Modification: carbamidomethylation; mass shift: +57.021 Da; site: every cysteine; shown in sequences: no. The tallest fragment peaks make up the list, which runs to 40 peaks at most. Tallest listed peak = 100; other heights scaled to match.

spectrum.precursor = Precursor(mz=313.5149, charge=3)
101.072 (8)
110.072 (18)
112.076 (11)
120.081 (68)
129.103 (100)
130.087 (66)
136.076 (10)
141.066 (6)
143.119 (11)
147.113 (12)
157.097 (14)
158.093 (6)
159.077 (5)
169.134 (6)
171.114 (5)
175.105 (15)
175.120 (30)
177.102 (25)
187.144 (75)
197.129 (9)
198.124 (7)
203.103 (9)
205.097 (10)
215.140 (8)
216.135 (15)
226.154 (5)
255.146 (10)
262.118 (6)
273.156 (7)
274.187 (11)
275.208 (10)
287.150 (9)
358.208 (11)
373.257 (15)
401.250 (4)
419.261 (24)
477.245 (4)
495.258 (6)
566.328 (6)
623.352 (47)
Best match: TTIGFGSKK, probability 99%
Mods: none
Elemental formula: C42H71N11O13
Calculated mass: 937.5233 Da
Precursor mass error: -0.4 ppm
Cleavages seen: 6 of 8
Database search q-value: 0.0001
Protein match: Transketolase (NCU01328, F5HDV2)
Species: Neurospora crassa
Order taken from the database: G6-S7
Assignments:
101.072 (8) (?)
110.072 (18) (?)
112.076 (11) (?)
120.081 (68) (F immonium)
129.103 (100) (y1-H2O)
130.087 (66) (y1-NH3)
136.076 (10) (?)
141.066 (6) (?)
143.119 (11) (?)
147.113 (12) (y1)
157.097 (14) (?)
158.093 (6) (?)
159.077 (5) (?)
169.134 (6) (?)
171.114 (5) (?)
175.105 (15) (?)
175.120 (30) (?)
177.102 (25) (?)
187.144 (75) (?)
197.129 (9) (?)
198.124 (7) (?)
203.103 (9) (b2)
205.097 (10) (?)
215.140 (8) (?)
216.135 (15) (?)
226.154 (5) (?)
255.146 (10) (internal GSK-H2O)
262.118 (6) (internal GFG)
273.156 (7) (internal GSK)
274.187 (11) (?)
275.208 (10) (y2)
287.150 (9) (?)
358.208 (11) (?)
373.257 (15) (?)
401.250 (4) (y4-H2O)
419.261 (24) (y4)
477.245 (4) (?)
495.258 (6) (?)
566.328 (6) (y5)
623.352 (47) (y6)

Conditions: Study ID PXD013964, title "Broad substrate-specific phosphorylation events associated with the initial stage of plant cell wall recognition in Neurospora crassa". Sample source (organism): Neurospora crassa. The sample was digested using trypsin. The peptides were measured on Q Exactive.